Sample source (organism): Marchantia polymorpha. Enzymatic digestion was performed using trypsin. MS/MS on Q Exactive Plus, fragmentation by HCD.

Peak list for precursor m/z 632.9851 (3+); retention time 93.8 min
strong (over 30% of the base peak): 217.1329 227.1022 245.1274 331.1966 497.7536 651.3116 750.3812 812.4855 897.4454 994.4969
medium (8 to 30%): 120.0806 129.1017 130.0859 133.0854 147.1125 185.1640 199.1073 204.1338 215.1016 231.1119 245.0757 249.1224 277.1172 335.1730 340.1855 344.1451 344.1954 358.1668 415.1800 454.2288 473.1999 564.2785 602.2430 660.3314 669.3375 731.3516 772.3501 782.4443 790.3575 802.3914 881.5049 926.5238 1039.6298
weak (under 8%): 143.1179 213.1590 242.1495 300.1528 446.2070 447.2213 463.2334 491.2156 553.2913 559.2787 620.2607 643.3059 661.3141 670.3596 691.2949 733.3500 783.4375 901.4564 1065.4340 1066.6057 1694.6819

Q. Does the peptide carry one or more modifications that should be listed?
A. Modifications to report: none.

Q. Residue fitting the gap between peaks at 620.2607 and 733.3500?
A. Delta = 113.0893; match: leucine or isoleucine (L/I) (residue mass 113.0841).

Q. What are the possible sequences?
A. EFVDELGIPFVSTQMGK
Estimated probability: 0.99
Lower-ranked matches: none found

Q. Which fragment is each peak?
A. 147.1125 is y1+ +K, 204.1338 is y2+ +G, 335.1730 is y3+ +M, 463.2334 is y4+ +Q, 564.2785 is y5+ +T, 651.3116 is y6+ +S, 750.3812 is y7+ +V, 897.4454 is y8+ +F, 994.4969 is y9+ +P, 497.7536 is y9++, 277.1172 is b2+ +EF, 491.2156 is b4+ +VD, 620.2607 is b5+ +E, 733.3500 is b6+ +L, 790.3575 is b7+ +G, 129.1017 is y1-H2O+, 130.0859 is y1-NH3+, 446.2070 is y4-NH3+, 802.3914 is y15-NH3++, 473.1999 is b4-H2O+, 602.2430 is b5-H2O+, 772.3501 is b7-H2O+, 249.1224 is a2+, 215.1016 is internal VD, 217.1329 is internal PF-CO, 245.0757 is internal DE, 245.1274 is internal PF, 300.1528 is internal ELG, 344.1451 is internal VDE, 344.1954 is internal PFV, 415.1800 is internal DELG, 660.3314 is internal PFVSTQ, 120.0806 is immonium F
Probable co-eluting peptide: LQELANLVLVAGDIDPSK [z=3] - 242.1495 is b2+, 331.1966 is y3+, 731.3516 is y7+, 782.4443 is b7+, 881.5049 is b8+, 901.4564 is y9+